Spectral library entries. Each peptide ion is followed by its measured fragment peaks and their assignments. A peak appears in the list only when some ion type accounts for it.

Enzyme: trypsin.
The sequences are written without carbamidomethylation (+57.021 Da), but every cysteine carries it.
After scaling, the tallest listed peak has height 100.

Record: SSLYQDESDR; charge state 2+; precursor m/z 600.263
86.10 100 <immonium L/I>
136.08 45 <immonium Y>
147.08 11 <a2+>
175.07 8 <b2+>
175.12 25 <y1+>
270.15 78 <b3-H2O+>
288.16 10 <b3+>
292.13 8 <internal-YQ>
377.18 11 <y3+>
456.69 9 <y7++>
506.22 23 <y4+>
621.25 58 <y5+>
731.29 9 <y6-H2O+>
732.28 10 <y6-NH3+>
749.31 79 <y6+>
912.38 67 <y7+>
ID confidence: 99%

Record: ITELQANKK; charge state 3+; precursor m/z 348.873
74.06 4 <y1++>
84.05 4 <immonium E-H2O>
84.08 26 <immonium K-NH3>
86.10 100 <immonium L/I>
129.10 24 <y1-H2O+>
130.09 3 <y1-NH3+>
147.11 14 <y1+>
203.10 12 <internal-TE-CO>
215.14 4 <b2+>
231.10 14 <internal-TE>
389.25 4 <y3+>
460.29 4 <y4+>
466.26 11 <y8++>
588.34 3 <y5+>
701.43 11 <y6+>
ID confidence: 99%